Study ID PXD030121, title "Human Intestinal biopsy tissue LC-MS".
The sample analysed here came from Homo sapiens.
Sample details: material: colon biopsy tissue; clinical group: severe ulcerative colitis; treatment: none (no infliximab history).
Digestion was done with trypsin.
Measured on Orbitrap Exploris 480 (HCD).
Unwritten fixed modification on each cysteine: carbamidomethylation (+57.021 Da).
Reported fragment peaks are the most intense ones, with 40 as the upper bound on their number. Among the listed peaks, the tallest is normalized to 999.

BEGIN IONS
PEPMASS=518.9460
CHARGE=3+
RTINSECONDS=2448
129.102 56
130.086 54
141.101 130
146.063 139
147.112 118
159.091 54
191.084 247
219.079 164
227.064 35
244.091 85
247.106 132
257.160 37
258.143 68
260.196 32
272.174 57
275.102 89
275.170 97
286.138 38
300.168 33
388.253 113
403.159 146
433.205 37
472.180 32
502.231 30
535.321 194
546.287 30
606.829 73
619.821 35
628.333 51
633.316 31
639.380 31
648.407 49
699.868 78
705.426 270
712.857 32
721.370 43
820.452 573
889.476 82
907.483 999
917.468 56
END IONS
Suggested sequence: IWDTTQK[+43.0058]EHLLK [very low, 35%]
Measured neutral mass: 1553.816 Da
Peak identities:
m/z 147.112: y1+
m/z 260.196: y2+
m/z 639.380: y5+
m/z 628.333: y10++
m/z 721.370: y11++
m/z 300.168: b2+
m/z 129.102: y1-H2O+
m/z 130.086: y1-NH3+
m/z 619.821: y10-NH3++
m/z 712.857: y11-NH3++
m/z 272.174: a2+
m/z 159.091: W immonium